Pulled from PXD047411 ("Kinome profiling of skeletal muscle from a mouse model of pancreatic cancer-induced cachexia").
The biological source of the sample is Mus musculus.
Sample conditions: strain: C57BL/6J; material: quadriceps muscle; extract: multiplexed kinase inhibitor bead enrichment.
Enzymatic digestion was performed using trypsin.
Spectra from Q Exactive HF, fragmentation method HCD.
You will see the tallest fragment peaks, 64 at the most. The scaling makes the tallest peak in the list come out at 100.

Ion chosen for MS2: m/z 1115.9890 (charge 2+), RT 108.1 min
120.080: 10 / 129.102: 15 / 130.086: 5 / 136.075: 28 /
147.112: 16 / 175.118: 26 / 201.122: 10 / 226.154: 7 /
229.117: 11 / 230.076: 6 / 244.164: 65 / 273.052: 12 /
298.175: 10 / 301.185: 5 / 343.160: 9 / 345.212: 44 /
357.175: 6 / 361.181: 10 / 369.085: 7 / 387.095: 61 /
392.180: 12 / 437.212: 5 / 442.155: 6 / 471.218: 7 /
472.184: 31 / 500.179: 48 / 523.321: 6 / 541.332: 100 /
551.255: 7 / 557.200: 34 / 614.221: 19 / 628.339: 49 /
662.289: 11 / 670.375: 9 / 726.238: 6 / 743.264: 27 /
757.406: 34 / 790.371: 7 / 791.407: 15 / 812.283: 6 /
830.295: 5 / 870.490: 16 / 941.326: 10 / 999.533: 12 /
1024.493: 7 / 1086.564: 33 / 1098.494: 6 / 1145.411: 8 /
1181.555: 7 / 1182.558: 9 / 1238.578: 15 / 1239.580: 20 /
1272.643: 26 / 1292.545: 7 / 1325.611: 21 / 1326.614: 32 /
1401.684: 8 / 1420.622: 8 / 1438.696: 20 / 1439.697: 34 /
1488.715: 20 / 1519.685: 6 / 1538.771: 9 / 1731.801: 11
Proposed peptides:
- C[Pyro-carbamidomethyl]ENLGGESEWSEISEPVTPK - 75%
Fragment annotation:
  541.332 y5+
  244.164 y2+
  387.095 b3+
  500.179 b4+
  345.212 y3+
  557.200 b5+
  757.406 y7+
  1086.564 y10+
  472.184 a4+
  743.264 b7+
  1272.643 y11+
  1488.715 y13+
  614.221 b6+
  870.490 y8+
  147.112 y1+
  129.102 y1-H2O+
  273.052 b2+
  999.533 y9+
  1731.801 y16+
  941.326 b9-H2O+
  298.175 internal PVT
  201.122 internal IS
  670.375 y6+
  1145.411 b10+
  1401.684 y12+
  369.085 b3-H2O+
  226.154 y2-H2O+
  357.175 internal ENL
  523.321 y5-H2O+
  812.283 b8-H2O+
  726.238 b7-NH3+
  130.086 y1-NH3+
  830.295 b8+